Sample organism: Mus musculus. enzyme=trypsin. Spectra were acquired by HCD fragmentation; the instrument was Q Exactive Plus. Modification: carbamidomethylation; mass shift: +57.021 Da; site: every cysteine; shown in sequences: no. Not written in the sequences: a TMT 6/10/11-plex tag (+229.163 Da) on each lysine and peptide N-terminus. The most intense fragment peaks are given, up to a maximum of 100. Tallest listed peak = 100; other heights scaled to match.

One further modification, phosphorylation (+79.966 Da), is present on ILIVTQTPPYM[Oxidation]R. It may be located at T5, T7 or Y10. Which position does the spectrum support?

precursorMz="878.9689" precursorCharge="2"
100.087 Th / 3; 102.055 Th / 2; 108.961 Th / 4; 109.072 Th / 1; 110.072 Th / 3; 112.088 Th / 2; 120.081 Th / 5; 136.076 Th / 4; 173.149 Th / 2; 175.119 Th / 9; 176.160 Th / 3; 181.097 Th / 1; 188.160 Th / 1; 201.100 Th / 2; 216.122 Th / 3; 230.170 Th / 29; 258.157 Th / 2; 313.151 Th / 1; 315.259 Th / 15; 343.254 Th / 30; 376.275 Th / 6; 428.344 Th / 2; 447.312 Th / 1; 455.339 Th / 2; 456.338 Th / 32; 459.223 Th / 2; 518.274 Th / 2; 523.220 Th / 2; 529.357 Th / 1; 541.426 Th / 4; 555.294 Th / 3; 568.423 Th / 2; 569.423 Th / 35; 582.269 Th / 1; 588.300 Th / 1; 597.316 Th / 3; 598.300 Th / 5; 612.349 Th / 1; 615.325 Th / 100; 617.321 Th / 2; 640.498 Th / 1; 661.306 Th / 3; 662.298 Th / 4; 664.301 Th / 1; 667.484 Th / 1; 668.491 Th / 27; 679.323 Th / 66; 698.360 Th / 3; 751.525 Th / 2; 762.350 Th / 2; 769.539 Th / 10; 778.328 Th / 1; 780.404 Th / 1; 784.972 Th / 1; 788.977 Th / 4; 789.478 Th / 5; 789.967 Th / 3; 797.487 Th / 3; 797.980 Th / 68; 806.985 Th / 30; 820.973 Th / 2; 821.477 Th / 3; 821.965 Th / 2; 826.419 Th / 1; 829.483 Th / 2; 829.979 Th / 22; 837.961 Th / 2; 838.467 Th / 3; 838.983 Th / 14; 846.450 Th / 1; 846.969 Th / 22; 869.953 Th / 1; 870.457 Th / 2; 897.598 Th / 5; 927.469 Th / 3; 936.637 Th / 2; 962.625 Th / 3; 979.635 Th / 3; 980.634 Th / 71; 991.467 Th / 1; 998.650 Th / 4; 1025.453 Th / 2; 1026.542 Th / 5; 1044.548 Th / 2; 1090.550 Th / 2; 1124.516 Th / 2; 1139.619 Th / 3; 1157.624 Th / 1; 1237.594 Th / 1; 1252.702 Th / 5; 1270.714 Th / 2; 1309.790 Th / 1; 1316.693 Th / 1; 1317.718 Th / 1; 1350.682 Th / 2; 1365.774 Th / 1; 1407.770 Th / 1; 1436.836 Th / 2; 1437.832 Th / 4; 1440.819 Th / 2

T7 fits b5 at 769.539 and b6 at 897.598; the alternative, T5, fails to. The site that agrees with y4 at 582.269 and y5 at 679.323 is T7 and not Y10. Site: T7. Peptide: ILIVTQT[Phospho]PPYM[Oxidation]R.

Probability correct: 0.99
What each peak is:
112.088: immonium R-NH3
136.076: immonium Y
175.119: y1
230.170: intact tag
258.157: y2-CH4SO
315.259: a1
343.254: b1
428.344: a2
456.338: b2
518.274: y4-CH4SO
541.426: a3
569.423: b3
582.269: y4
615.325: y5-CH4SO
640.498: a4
662.298: y5-NH3
668.491: b4
679.323: y5
751.525: b5-H2O
769.539: b5
829.979: p-H3PO4²⁺
846.969: p-CH4SO²⁺
869.953: p-H2O²⁺
870.457: p-NH3²⁺
897.598: b6
980.634: b7-H3PO4
991.467: y8-H3PO4
1124.516: y9-CH4SO
1237.594: y10-CH4SO
1316.693: y11-H3PO4
1350.682: y11-CH4SO